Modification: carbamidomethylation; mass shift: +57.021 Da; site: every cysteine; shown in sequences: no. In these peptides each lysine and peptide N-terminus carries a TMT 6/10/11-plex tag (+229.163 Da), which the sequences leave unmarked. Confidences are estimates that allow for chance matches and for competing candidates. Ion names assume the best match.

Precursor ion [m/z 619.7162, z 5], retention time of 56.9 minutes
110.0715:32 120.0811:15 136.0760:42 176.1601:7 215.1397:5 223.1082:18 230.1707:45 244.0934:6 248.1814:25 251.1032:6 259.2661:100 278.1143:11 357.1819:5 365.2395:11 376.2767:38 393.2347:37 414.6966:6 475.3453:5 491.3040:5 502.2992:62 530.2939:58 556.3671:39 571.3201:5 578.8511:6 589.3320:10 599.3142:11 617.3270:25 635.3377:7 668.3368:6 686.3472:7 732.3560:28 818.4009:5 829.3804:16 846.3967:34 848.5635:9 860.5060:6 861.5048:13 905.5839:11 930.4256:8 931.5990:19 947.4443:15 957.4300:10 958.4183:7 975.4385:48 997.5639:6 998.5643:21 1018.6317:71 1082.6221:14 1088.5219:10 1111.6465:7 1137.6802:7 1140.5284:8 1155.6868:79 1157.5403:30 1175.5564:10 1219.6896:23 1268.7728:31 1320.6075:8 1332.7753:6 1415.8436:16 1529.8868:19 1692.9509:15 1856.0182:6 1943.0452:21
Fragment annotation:
y1 +K: 376.2767
y2 +D: 491.3040
y3 +K: 848.5635
y5 +SM[Oxidation]: 1082.6221
y6 +H: 1219.6896
y7 +L: 1332.7753
b1 +Y: 393.2347
b2 +H: 530.2939
b3 +S: 617.3270
b5 +ND: 846.3967
b6 +E: 975.4385
b7 +I: 1088.5219
b8 +S: 1175.5564
y4-CH4SO: 931.5990
y5-CH4SO: 1018.6317
y6-CH4SO: 1155.6868
y7-CH4SO: 1268.7728
y8-CH4SO: 1415.8436
y9-CH4SO: 1529.8868
y10-CH4SO: 1692.9509
y11-CH4SO: 1856.0182
y12-CH4SO: 1943.0452
b3-H2O: 599.3142
b4-H2O++: 357.1819
b5-H2O++: 414.6966
b6-H2O: 957.4300
b6-NH3: 958.4183
b8-H2O: 1157.5403
b9-H2O: 1320.6075
a1: 365.2395
a2: 502.2992
a3: 589.3320
a5: 818.4009
a6: 947.4443
internal SY-CO: 223.1082
internal SY: 251.1032
internal YN: 278.1143
imm H: 110.0715
imm F: 120.0811
imm Y: 136.0760
cleaved tag: 230.1707
Suggested sequence: YHSNDEISYYNFLHSM[Oxidation]KDK
Assignment confidence: almost certain, 99%
PTMs: oxidation on M16; Formula: C131[13C]12H211N30[15N]3O41S; Calculated monoisotopic mass: 3093.5475 Da; Intensity explained: 73%; Residues the ladder does not order: N4-D5, Y9-F12, S15-M16

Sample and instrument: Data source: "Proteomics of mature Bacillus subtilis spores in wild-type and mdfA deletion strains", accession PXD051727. Sample organism: Bacillus subtilis PY79. Conditions of this sample: strain: PY79; material: mature spores; extract: high pH reversed-phase peptide fraction; fraction: 5. Enzyme: trypsin. Acquisition instrument: Orbitrap Fusion.